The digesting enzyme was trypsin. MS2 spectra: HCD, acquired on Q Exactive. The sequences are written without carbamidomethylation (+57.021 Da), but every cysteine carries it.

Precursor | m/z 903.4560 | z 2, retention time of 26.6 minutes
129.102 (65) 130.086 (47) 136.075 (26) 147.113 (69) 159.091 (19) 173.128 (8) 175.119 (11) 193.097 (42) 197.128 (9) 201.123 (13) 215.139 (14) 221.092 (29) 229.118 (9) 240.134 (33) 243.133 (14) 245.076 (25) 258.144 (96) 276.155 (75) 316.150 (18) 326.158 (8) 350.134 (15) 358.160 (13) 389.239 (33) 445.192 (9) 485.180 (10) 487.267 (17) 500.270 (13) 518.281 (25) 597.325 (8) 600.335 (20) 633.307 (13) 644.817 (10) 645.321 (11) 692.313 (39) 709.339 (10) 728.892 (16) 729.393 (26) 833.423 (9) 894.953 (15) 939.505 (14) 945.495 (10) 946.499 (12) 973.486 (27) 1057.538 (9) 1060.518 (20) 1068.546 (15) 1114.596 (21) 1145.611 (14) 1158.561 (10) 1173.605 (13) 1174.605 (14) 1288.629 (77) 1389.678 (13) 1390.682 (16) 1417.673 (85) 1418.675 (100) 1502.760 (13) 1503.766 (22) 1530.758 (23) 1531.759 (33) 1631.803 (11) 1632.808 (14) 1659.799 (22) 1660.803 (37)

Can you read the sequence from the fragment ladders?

The uncharged mass of the precursor at m/z 903.4560 (2+) is 1804.897 Da.

Series: y; read from: C-terminus; start: water plus a proton (19.018):
y1 147.113: +128.095 = K
y2 276.155: +129.042 = E
y3 389.239: +113.084 = L/I
y4 518.281: +129.042 = E
y5 633.307: +115.026 = D
y7 833.423: +200.116 = possibly L/I + S, or T + V (order not shown)
y8 946.499: +113.076 = L/I
y10 1114.596: +168.097 = possibly A + P (order not shown)
Difference between MH+ and the last y ion: 691.31 = an unread stretch

b series (read from the N-terminus; start 1.007, a proton):
b2 221.092: +220.085 = possibly G + Y (order not shown)
b3 350.134: +129.042 = E
b5 692.313: +342.179 = possibly R + W (order not shown)
b ion 973.486: +281.173 = an unread stretch
b ion 1060.518: +87.032 = S
b ion 1173.605: +113.087 = L/I
b ion 1288.629: +115.024 = D
b ion 1417.673: +129.044 = E
b ion 1530.758: +113.085 = L/I
b ion 1659.799: +129.041 = E
Gap between the last b ion and the whole peptide (MH+, less water): 128.10 = K

These singly charged ions give only part of the sequence: [220.085 Da]E[342.179 Da][168.097 Da]LSLDELEK. Read L as L or I.

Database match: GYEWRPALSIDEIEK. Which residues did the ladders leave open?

- GY: calculated 220.085, observed 220.085
- WR: calculated 342.180, observed 342.179
- PA: calculated 168.090, observed 168.097
Calculated mass 1804.900 Da; observed 1804.897 Da.

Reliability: very strong
Assigned peaks: 129.102: y1-H2O; 130.086: y1-NH3; 136.075: immonium Y; 147.113: y1; 159.091: immonium W; 173.128: LS-CO internal; 193.097: a2; 201.123: LS internal; 215.139: EI-CO internal; 221.092: b2; 229.118: ID internal; 243.133: EI internal; 245.076: DE internal; 258.144: y2-H2O; 276.155: y2; 316.150: SID internal; 350.134: b3; 358.160: IDE internal; 389.239: y3; 445.192: SIDE internal; 500.270: y4-H2O; 518.281: y4; 597.325: PALSID internal; 633.307: y5; 644.817: b11 2+; 645.321: b11 2+ iso1; 692.313: b5; 709.339: b12 2+; 728.892: y12 2+; 729.393: y12 2+ iso1; 833.423: y7; 945.495: a8; 946.499: y8; 973.486: b8; 1060.518: b9; 1114.596: y10; 1145.611: a10; 1173.605: b10; 1174.605: b10 iso1; 1288.629: b11; 1389.678: a12; 1390.682: a12 iso1; 1417.673: b12; 1418.675: b12 iso1; 1502.760: a13; 1503.766: a13 iso1; 1530.758: b13; 1531.759: b13 iso1; 1631.803: a14; 1632.808: a14 iso1; 1659.799: b14; 1660.803: b14 iso1